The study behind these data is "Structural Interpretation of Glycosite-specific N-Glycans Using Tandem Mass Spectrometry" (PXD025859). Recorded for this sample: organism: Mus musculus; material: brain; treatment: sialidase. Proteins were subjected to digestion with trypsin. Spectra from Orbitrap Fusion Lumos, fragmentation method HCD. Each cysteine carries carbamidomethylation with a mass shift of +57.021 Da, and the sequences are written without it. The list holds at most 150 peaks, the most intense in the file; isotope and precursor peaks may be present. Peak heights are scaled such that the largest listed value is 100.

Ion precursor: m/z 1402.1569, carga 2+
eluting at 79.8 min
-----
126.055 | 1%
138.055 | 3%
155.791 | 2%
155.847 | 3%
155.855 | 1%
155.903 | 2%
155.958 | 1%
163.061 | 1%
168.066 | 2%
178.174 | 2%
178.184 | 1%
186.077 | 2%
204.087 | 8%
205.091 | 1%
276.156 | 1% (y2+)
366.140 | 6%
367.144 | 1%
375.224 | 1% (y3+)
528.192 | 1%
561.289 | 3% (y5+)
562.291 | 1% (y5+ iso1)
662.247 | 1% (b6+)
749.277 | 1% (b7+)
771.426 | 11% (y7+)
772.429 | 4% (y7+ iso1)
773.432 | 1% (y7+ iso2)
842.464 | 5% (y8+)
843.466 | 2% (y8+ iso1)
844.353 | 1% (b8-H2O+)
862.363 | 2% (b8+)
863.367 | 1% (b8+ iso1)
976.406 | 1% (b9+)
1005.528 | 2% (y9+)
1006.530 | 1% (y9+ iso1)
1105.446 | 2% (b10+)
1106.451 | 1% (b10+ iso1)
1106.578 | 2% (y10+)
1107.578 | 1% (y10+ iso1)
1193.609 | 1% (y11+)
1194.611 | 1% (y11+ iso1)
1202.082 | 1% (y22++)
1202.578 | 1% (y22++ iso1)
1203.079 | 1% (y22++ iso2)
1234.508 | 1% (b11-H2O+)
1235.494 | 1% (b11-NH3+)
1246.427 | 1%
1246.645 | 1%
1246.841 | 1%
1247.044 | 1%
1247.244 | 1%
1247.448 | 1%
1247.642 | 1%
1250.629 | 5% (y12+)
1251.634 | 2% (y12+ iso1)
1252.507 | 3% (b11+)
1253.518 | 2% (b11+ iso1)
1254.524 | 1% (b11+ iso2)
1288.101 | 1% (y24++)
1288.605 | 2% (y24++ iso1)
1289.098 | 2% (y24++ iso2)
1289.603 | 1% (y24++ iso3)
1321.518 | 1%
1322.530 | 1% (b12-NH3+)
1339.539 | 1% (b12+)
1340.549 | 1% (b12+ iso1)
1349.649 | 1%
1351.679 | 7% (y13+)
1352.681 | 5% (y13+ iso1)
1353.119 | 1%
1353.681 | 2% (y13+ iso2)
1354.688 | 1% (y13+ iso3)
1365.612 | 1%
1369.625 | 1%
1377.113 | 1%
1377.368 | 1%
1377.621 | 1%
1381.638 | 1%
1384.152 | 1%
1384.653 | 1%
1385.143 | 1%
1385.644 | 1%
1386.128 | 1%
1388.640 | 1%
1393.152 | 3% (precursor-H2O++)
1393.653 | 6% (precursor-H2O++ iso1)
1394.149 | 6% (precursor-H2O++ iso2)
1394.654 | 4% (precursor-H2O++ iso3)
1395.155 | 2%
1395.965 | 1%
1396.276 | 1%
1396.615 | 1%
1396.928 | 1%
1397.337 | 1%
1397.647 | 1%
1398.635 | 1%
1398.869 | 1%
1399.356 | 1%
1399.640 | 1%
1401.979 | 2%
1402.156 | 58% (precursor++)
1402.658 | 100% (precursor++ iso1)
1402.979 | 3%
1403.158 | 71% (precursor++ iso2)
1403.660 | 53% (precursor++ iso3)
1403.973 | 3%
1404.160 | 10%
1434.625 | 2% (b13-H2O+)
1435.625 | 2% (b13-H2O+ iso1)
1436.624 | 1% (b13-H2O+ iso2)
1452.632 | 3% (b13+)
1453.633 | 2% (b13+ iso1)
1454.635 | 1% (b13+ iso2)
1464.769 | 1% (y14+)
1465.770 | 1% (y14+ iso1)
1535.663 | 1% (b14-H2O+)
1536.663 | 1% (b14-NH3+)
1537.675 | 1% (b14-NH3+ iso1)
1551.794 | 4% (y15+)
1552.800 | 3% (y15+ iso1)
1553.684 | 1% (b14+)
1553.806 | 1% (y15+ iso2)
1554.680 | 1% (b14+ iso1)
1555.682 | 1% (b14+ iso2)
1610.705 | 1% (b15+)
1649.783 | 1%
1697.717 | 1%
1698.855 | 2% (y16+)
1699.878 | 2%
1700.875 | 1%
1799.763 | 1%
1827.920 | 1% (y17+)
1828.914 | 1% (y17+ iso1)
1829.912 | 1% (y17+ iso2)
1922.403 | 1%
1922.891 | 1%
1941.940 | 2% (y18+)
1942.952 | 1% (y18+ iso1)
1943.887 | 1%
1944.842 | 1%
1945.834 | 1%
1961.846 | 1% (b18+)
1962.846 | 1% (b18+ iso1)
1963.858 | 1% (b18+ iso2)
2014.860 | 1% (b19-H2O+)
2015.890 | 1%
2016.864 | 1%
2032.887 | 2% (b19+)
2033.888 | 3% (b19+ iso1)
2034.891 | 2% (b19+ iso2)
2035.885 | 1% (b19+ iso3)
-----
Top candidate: VEGDTCSLNEFSITGSTYAPIGEVQ[+0.9840]K
Confidence: 0.99
Alternative assignments: -
Chemical formula: C120H187N29O46S
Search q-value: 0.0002
Source protein: Sarcoplasmic/endoplasmic reticulum calcium ATPase 2 (Atp2a2, O55143)
Order not shown by the fragments: V1-E2, G3-D4, T5-C6, P20-I21, G22-E23, Q25-K26